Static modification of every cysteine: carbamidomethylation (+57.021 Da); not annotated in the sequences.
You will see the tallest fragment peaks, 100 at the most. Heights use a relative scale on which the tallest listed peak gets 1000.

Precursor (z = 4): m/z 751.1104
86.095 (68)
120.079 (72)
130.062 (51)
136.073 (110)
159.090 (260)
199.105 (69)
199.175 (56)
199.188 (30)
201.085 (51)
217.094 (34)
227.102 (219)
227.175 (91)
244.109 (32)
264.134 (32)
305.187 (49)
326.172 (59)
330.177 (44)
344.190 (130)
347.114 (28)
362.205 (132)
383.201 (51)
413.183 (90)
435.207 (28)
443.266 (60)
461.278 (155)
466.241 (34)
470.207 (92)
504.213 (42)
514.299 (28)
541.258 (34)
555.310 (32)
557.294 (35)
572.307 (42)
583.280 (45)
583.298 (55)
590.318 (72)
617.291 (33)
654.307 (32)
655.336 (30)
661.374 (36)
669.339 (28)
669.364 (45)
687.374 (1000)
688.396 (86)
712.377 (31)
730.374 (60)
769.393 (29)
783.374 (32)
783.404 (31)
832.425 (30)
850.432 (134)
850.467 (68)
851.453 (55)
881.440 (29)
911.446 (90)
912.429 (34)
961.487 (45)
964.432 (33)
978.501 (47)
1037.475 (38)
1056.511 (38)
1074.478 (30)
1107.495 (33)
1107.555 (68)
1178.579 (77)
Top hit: LLFSAESFCWPEWGLAEQYPEVGTGK (very likely, 90%)
Modifications: only the fixed ones
Formula: C140H197N31O41S
Calculated mass: 3000.4004 Da
Mass error: +4.0 ppm
Intensity explained: 68%
Bonds covered: 10 of 25
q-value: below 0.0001
Protein: Multifunctional procollagen lysine hydroxylase and glycosyltransferase LH3 (PLOD3, O60568)
Species: Homo sapiens
Observed mass: 3000.412 Da
Assignments: imm L/I = 86.095, imm F = 120.079, imm Y = 136.073, imm W = 159.090, internal PE = 227.102, b2 = 227.175, internal WG = 244.109, y3 = 305.187, internal PEV = 326.172, y7++ = 344.190, y4 = 362.205, internal WPE = 413.183, b4-H2O = 443.266, b4 = 461.278, internal PEWG = 470.207, b5-H2O = 514.299, y6-H2O = 572.307, y6 = 590.318, y7-H2O = 669.364, y7 = 687.374, b7-H2O = 730.374, y8-H2O = 832.425, y8 = 850.432, y9-NH3 = 961.487, y9 = 978.501, b9-H2O = 1037.475, y10 = 1107.555, y11 = 1178.579

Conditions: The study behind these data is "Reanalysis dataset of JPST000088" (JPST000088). This one is from Homo sapiens. Raw data were re-searched with three search engines and a combined score under target-decoy FDR control. Runs are repeated analyses of the same fibroblast line, with no experimental groups. The digest was prepared with trypsin. The spectra were recorded on TripleTOF 5600.